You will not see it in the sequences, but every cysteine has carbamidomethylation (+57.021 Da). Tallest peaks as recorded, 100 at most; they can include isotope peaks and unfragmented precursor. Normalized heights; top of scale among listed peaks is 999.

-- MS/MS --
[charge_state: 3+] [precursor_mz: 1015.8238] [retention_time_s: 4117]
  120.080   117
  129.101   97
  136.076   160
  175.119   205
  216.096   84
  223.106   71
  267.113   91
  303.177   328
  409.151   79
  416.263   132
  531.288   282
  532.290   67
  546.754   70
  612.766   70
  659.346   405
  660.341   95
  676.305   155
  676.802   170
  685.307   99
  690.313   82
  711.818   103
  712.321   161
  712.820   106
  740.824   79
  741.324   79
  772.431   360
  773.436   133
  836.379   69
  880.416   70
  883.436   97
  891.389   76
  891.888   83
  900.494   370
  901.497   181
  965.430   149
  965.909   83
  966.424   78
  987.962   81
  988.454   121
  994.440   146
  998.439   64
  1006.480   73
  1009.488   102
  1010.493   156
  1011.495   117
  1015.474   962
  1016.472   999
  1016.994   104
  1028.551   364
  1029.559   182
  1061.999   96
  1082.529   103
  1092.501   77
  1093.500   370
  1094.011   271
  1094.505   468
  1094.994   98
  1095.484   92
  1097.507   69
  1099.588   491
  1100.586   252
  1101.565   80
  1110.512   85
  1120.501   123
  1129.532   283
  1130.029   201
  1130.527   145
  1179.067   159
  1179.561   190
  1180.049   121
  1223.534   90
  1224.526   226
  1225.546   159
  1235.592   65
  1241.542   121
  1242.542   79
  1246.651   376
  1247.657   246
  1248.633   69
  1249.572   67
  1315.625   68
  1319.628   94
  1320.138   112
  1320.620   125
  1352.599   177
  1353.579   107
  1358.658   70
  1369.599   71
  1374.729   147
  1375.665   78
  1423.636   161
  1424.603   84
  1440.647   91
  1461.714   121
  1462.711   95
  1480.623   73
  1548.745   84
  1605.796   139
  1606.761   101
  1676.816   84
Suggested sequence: QPGTFHLDDVMQAGSSQFAQQLQDLQR
Posterior probability: 99%
Lower-ranked matches: none
Mods: none
Mass error: +2.8 ppm
Matched intensity: 58%
Bonds covered: 17 of 26
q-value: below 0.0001
Precursor neutral mass: 3044.450 Da
Order taken from the database: Q1-V10
Peak assignments:
mz,ion
120.080,immonium F
175.119,y1
216.096,SQ internal
303.177,y2
416.263,y3
531.288,y4
532.290,y4 M+1
546.754,b10-H2O 2+
612.766,b11-NH3 2+
659.346,y5
676.305,b12-H2O 2+
676.802,b12-NH3 2+
685.307,b12 2+
711.818,b13-H2O 2+
712.321,b13-NH3 2+
712.820,b13-NH3 2+ M+1
740.824,b14-NH3 2+
741.324,b14-NH3 2+ M+1
772.431,y6
773.436,y6 M+1
836.379,b16 2+
891.389,b17-H2O 2+
891.888,b17-H2O 2+ M+1
900.494,y7
901.497,y7 M+1
965.430,b18-NH3 2+
994.440,b9-NH3
1009.488,y18-NH3 2+
1028.551,y8
1029.559,y8 M+1
1082.529,a10
1092.501,b10-H2O
1093.500,b10-NH3
1094.505,b10-NH3 M+1
1099.588,y9
1100.586,y9 M+1
1110.512,b10
1223.534,b11-H2O
1224.526,b11-NH3
1241.542,b11
1242.542,b11 M+1
1246.651,y10
1247.657,y10 M+1
1249.572,b23-NH3 2+
1315.625,b24 2+
1352.599,b12-NH3
1369.599,b12
1374.729,y11
1423.636,b13-NH3
1440.647,b13
1461.714,y12
1462.711,y12 M+1
1480.623,b14-NH3
1548.745,y13
1605.796,y14
1676.816,y15

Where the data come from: This sample is of Scophthalmus maximus origin. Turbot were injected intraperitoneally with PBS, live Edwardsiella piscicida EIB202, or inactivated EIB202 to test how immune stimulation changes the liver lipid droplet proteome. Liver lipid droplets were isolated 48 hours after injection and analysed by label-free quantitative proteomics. Protease: trypsin. Fragmentation: HCD; instrument: Q Exactive HF.